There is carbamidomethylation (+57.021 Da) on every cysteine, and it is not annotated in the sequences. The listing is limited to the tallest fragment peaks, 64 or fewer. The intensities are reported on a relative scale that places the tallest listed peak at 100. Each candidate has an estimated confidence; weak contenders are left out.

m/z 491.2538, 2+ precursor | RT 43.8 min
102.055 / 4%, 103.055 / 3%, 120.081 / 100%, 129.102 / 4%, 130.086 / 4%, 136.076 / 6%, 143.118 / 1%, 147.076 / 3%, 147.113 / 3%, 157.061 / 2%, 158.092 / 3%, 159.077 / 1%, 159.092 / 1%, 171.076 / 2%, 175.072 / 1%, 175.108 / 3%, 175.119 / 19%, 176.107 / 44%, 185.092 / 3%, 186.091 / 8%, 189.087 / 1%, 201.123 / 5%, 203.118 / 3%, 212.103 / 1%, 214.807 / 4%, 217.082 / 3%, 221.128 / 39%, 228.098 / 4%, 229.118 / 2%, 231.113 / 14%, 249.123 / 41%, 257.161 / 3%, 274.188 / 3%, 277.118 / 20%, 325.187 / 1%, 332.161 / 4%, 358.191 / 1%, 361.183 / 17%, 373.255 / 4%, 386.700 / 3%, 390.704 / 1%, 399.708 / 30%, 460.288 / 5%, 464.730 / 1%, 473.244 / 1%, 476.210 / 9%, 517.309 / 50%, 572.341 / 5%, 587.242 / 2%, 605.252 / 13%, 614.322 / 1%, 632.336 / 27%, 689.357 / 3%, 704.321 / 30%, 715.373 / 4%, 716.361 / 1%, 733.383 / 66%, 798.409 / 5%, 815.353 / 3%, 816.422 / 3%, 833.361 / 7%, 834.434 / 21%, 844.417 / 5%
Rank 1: FTTDGSVVR (prob. 0.99)
Monoisotopic mass: 980.4927 Da; Share of listed intensity explained: 60%; Bond coverage: 8 of 8; Measured neutral mass: 980.493 Da; Order not shown by the fragments: none
Fragment matches:
mz,ion
120.081,imm. F
158.092,y1-NH3
175.119,y1
189.087,int. TD-CO
217.082,int. TD
221.128,a2
231.113,b2-H2O
249.123,b2
257.161,y2-NH3
274.188,y2
332.161,b3-H2O
358.191,y7-H2O(2+)
373.255,y3
460.288,y4
517.309,y5
614.322,y6-H2O
632.336,y6
715.373,y7-H2O
716.361,y7-NH3
733.383,y7
816.422,y8-H2O
834.434,y8

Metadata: Proteins were digested with trypsin. What were the spectra measured on? Q Exactive HF.